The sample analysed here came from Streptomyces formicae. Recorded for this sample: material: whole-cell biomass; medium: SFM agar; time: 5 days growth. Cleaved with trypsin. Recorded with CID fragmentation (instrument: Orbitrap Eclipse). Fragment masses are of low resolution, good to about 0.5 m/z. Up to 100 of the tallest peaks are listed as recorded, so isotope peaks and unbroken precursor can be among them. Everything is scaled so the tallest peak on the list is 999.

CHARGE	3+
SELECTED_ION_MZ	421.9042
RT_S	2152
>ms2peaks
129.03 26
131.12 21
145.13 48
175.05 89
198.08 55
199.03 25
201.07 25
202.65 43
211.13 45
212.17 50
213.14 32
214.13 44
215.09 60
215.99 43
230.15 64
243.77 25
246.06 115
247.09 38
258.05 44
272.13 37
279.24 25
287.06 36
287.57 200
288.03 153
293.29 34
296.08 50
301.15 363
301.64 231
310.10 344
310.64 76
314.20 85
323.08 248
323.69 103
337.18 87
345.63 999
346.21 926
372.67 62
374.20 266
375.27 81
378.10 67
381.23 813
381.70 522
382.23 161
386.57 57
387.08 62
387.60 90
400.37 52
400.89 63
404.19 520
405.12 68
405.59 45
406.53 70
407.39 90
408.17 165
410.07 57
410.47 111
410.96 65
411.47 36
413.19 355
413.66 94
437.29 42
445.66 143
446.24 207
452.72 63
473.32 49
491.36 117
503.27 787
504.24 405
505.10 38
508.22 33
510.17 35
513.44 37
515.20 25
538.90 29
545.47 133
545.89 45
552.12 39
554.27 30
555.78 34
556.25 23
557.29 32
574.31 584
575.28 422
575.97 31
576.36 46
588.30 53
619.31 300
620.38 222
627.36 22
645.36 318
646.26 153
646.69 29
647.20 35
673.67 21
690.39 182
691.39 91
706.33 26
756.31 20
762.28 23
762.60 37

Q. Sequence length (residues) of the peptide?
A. Peptide length = 9 residues.

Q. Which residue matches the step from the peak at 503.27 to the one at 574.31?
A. For a gap of 71.04, the match is alanine (A), with residue mass 71.04.

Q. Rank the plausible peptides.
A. [TMTpro]-VSQAAEQAR (99%)

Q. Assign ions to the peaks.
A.
- b4 2+, 345.63
- b5 2+, 381.23
- y4, 503.27
- y5, 574.31
- b1, 404.19
- y6, 645.36
- b3, 619.31
- y3, 374.20
- y6 2+, 323.08
- b6 2+, 446.24
- y5 2+, 287.57
- b4, 690.39
- y6 M+1, 646.26
- b8 2+, 545.47
- b2, 491.36
- y2, 246.06
- b4 M+1, 691.39
- y7 2+, 387.60
- y1, 175.05
- y6-H2O 2+, 314.20
- y3 M+1, 375.27
- b1 M+1, 405.12
- b2-H2O, 473.32

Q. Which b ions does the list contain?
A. b1, b2, b3, b4, b5, b6 and b8.

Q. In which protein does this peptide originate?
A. Cys-tRNA(Pro) deacylase YbaK (KY5_4088c, A0A291QC71), residues 51 to 59.